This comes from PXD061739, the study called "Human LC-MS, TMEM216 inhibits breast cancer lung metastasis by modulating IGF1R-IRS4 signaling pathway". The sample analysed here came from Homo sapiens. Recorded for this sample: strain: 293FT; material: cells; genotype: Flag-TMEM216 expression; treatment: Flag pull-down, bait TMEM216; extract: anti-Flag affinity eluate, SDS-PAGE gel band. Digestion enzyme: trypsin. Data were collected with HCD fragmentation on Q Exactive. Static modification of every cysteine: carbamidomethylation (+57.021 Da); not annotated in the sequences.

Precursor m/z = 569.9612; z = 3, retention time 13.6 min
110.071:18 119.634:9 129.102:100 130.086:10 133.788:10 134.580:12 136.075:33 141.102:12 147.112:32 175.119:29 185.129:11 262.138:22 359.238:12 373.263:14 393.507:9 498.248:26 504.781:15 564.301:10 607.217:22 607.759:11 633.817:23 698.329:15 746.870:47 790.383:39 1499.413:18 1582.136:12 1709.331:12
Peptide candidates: {"KSPEEESRPPPDLAR": "90%"}
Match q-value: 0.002
Protein: RNA polymerase II-associated protein 1 (RPAP1, Q9BWH6)
Order not shown by the fragments: P3-E4, S7-D12, L13-A14
Identified fragments: y1 = 175.12, y3 = 359.24, y13+++ = 498.25, y9++ = 504.78, y11++ = 633.82, y13++ = 746.87, y14++ = 790.38